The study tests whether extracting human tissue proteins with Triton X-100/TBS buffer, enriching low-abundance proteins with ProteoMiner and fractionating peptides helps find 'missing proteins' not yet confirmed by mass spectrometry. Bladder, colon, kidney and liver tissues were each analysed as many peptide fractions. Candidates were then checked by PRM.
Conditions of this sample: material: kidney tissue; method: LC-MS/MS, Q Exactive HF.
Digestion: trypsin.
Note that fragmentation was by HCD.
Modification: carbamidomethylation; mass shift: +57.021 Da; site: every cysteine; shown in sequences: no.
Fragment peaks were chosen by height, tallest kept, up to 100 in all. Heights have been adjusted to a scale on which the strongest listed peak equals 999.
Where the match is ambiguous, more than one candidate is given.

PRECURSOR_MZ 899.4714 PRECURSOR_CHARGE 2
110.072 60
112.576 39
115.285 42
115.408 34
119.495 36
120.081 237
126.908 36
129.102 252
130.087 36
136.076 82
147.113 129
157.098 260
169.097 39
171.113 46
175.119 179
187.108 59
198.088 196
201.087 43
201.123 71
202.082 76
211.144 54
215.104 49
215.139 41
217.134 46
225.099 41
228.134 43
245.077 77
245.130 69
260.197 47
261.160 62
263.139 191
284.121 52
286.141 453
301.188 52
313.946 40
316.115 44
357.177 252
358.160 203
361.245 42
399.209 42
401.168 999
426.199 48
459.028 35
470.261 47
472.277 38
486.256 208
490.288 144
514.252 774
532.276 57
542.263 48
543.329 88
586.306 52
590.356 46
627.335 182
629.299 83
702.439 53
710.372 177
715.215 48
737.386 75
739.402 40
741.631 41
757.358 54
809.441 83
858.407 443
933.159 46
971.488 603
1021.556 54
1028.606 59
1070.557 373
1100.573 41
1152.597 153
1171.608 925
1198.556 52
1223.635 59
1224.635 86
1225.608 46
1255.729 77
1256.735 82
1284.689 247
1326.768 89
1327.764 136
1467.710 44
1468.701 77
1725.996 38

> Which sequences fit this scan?
1. [Carbamyl]-LEDLITVITQTESHR (confidence 0.99)

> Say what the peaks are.
175.12 = y1 | 399.21 = y3 | 629.30 = y5 | 757.36 = y6 | 858.41 = y7 | 971.49 = y8 | 1070.56 = y9 | 1171.61 = y10 | 586.31 = y10^2+ | 1284.69 = y11 | 157.10 = b1 | 286.14 = b2 | 401.17 = b3 | 514.25 = b4 | 627.34 = b5 | 710.37 = b6-H2O | 809.44 = b7-H2O | 129.10 = a1 | 486.26 = a4 | 201.12 = internal TV | 215.14 = internal IT | 225.10 = internal SH | 245.08 = internal ED | 358.16 = internal EDL | 110.07 = immonium H

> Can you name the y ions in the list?
y1, y3, y5, y6, y7, y8, y9, y10 and y11.